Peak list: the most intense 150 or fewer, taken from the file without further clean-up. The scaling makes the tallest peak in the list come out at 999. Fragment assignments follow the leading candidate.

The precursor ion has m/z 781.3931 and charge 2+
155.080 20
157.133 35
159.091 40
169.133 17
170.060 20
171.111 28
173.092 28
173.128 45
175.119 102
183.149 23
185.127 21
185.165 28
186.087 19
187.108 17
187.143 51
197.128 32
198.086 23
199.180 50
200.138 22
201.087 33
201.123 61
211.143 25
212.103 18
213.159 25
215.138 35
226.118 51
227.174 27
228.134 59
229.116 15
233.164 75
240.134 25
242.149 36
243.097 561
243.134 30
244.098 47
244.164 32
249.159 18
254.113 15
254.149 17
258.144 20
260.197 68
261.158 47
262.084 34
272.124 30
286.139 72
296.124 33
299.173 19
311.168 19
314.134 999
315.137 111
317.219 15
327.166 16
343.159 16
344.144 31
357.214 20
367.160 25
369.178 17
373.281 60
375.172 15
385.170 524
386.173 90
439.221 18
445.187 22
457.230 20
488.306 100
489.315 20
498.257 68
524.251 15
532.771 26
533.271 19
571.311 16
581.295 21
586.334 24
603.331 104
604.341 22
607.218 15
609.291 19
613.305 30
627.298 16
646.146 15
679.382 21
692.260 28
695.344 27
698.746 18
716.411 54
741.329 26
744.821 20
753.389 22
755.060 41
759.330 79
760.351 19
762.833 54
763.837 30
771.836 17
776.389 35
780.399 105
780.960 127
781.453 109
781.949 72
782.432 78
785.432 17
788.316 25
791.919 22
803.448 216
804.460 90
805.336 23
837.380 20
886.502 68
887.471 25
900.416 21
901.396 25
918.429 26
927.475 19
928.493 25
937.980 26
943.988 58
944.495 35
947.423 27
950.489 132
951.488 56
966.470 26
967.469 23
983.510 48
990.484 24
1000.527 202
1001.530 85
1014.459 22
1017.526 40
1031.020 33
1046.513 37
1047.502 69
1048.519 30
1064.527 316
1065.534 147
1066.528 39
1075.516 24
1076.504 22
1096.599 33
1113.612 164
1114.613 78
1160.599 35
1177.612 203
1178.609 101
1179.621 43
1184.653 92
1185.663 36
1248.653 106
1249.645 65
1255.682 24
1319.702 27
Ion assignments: 260.197 y2 +IK | 373.281 y3 +L | 488.306 y4 +D | 603.331 y5 +D | 716.411 y6 +L | 803.448 y7 +S | 950.489 y8 +M[Oxidation] | 1064.527 y9 +N | 532.771 y9^2 | 1177.612 y10 +L | 1248.653 y11 +A | 1319.702 y12 +A | 243.097 b2 +[Acetyl]-AE | 314.134 b3 +A | 385.170 b4 +A | 498.257 b5 +L | 759.330 b7 +NM[Oxidation] | 785.432 y7-H2O | 1000.527 y9-CH4SO | 1046.513 y9-H2O | 1047.502 y9-NH3 | 524.251 y9-NH3^2 | 1113.612 y10-CH4SO | 1160.599 y10-NH3 | 1184.653 y11-CH4SO | 1255.682 y12-CH4SO | 296.124 b3-H2O | 367.160 b4-H2O | 741.329 b7-H2O | 286.139 a3 | 157.133 AL-CO internal | 173.092 EA-CO internal | 173.128 SL-CO internal | 185.127 AL internal | 199.180 LI-CO internal | 200.138 LN-CO internal | 201.087 EA internal | 201.123 SL internal | 227.174 LI internal | 228.134 LN internal | 229.116 LD internal | 254.113 EAA-H2O internal | 262.084 NM[Oxidation] internal | 272.124 EAA internal | 299.173 ALN internal | 344.144 LDD internal | 457.230 LDDL internal | 244.098 b2 M+1 | 315.137 b3 M+1 | 386.173 b4 M+1 | 533.271 y9^2 M+1 | 951.488 y8 M+1 | 1001.530 y9-CH4SO M+1 | 1065.534 y9 M+1 | 1066.528 y9 M+2 | 1114.613 y10-CH4SO M+1 | 1178.609 y10 M+1 | 1179.621 y10 M+2 | 1185.663 y11-CH4SO M+1
Best hit: [Acetyl]-AEAALNM[Oxidation]SLDDLIK
Reliability: 99%
Could also be: none found
Elemental formula: C66H112N16O25S; Theoretical neutral mass: 1560.7705 Da; Precursor error: +0.7 ppm; Share of listed intensity explained: 66%; Cleavages seen: 11 of 13; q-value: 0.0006; Residues the ladder does not order: A1-E2, I13-K14

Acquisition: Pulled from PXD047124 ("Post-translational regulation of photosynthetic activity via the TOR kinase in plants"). Source species: Nicotiana benthamiana. Experimental condition: material: leaf; treatment: AZD-8055 (TOR inhibitor); dose: 10 µM. enzyme=trypsin. The instrument in this experiment was Q Exactive; ions were fragmented by HCD.